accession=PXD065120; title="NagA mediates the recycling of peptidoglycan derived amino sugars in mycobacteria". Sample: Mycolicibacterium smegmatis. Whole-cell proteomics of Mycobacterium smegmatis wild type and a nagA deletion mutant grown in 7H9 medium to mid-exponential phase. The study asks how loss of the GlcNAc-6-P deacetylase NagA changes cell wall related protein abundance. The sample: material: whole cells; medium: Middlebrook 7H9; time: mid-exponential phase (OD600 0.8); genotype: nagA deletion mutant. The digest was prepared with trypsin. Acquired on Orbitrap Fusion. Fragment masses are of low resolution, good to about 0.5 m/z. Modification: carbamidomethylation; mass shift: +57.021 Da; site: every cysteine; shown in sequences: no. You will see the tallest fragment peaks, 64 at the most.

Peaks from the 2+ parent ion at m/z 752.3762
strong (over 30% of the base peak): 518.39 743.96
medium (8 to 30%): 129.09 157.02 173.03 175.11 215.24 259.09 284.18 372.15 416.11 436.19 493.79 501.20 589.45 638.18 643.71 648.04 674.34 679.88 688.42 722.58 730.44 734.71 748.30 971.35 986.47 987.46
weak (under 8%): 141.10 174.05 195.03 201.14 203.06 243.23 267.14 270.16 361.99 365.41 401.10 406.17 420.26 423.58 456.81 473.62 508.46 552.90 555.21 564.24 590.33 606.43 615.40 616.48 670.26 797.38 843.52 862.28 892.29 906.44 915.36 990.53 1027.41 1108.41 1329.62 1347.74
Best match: RFVDAHYGPTGAGR
How sure: probable
Mods: none; Molecular formula: C66H98N22O19; Monoisotopic mass: 1502.7379 Da; Intensity explained: 30%; Bonds covered: 5 of 13
Peak annotations:
129.09  a1
157.02  y1-H2O
175.11  y1
215.24  y2-NH3
493.79  y10^2
501.20  b4-NH3
518.39  b4
589.45  b5
615.40  y7
674.34  y13^2
915.36  y9
986.47  y10
987.46  y10 isotope
1347.74  y13